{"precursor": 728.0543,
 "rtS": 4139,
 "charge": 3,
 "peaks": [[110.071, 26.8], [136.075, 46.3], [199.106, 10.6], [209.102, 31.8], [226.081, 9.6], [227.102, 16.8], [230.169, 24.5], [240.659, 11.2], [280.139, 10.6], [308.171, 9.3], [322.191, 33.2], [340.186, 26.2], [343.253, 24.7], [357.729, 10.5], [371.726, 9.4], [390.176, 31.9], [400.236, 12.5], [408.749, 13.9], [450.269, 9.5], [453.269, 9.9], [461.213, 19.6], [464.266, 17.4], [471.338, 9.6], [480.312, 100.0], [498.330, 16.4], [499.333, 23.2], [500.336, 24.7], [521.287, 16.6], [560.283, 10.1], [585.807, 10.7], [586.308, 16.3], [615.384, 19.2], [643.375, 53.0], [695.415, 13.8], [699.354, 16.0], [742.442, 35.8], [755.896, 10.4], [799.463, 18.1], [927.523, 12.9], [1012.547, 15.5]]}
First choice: [TMT6plex]-IHYVGQNEPELLVAHAY, 0.99
Modified residues: a TMT 6/10/11-plex tag on the N-terminus
Mass error: -0.5 ppm
Share of listed intensity explained: 79%
Backbone bonds with an ion: 11 of 16
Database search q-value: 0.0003
Source protein: Heme oxygenase 2 (Hmox2, O70252)
Organism: Mus musculus
Measured neutral mass: 2181.141 Da
Specificity: one end was not made by the enzyme
Order taken from the database: P9-L12, H15-Y17
Peaks accounted for: y3 +HAY = 390.176, y4 +A = 461.213, y5 +V = 560.283, y9 = 1012.547, b1 +[TMT6plex]-I = 343.253, b2 +H = 480.312, b2^2 = 240.659, b3 +Y = 643.375, b3^2 = 322.191, b4 +V = 742.442, b4^2 = 371.726, b5 +G = 799.463, b5^2 = 400.236, b6 +Q = 927.523, b6^2 = 464.266, b7^2 +N = 521.287, b8^2 +E = 585.807, a3 = 615.384, int. EP-CO = 199.106, int. AH = 209.102, int. EP = 227.102, int. AHA = 280.139, int. VAH = 308.171, int. PEL = 340.186, int. PELL = 453.269, H immonium = 110.071, Y immonium = 136.075, cleaved tag = 230.169

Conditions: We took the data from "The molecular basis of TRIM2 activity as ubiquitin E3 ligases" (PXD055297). Species listed for the study: Homo sapiens and Mus musculus. Conditions of this sample: method: TMT isobaric labelling, high pH reversed-phase fractionation, nanoLC-MS/MS DDA; fraction: fraction 11. The digesting enzyme was trypsin. Precursors were fragmented using HCD.